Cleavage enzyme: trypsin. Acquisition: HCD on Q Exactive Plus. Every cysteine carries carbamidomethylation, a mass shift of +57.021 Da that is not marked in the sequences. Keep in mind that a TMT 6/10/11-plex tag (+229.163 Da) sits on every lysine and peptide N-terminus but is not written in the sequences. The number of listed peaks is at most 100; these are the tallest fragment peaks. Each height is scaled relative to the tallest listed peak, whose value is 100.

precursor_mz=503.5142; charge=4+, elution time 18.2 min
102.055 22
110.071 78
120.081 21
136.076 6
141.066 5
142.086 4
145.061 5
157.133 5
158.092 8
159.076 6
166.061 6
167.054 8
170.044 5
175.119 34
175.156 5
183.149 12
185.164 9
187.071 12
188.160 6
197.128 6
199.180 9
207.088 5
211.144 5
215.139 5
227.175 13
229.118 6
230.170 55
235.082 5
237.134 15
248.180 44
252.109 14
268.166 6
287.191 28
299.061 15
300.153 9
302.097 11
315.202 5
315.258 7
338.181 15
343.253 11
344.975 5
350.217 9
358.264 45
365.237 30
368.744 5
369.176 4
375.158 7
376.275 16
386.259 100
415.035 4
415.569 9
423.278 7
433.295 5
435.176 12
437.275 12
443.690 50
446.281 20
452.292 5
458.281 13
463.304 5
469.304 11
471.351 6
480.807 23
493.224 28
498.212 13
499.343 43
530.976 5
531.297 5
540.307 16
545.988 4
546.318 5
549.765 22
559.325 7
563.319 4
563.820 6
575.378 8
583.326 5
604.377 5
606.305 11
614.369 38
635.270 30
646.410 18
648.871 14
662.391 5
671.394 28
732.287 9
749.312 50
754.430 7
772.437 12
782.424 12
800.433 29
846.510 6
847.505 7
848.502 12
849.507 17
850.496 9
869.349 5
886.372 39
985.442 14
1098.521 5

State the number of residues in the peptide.
Its length is 15 residues.

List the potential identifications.
GVLDGEILVHNHCYR (99%)

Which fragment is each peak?
ion	m/z
y1	175.119
y2	338.181
y3	498.212
y4	635.270
y5	749.312
y5++	375.158
y6	886.372
y6++	443.690
y7	985.442
y7++	493.224
y8	1098.521
y8++	549.765
y9++	606.305
b1	287.191
b2	386.259
b3	499.343
b4	614.369
b5	671.394
b6	800.433
y1-NH3	158.092
y5-NH3	732.287
y6-NH3	869.349
y6-NH3++	435.176
b6-H2O	782.424
a2	358.264
a3	471.351
a6	772.437
GE-CO internal	159.076
GE internal	187.071
IL-CO internal	199.180
IL internal	227.175
LD internal	229.118
VH internal	237.134
HN internal	252.109
GEI internal	300.153
DGE internal	302.097
LVH internal	350.217
ILVH internal	463.304
immonium E	102.055
immonium H	110.071
immonium Y	136.076
intact tag	230.170

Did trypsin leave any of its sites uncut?
Missed sites: 0.

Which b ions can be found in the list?
b1, b2, b3, b4, b5 and b6.

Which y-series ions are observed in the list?
y1, y2, y3, y4, y5, y6, y7, y8 and y9.

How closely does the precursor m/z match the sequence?
Theoretical m/z = 503.5150, thus error = -1.6 ppm.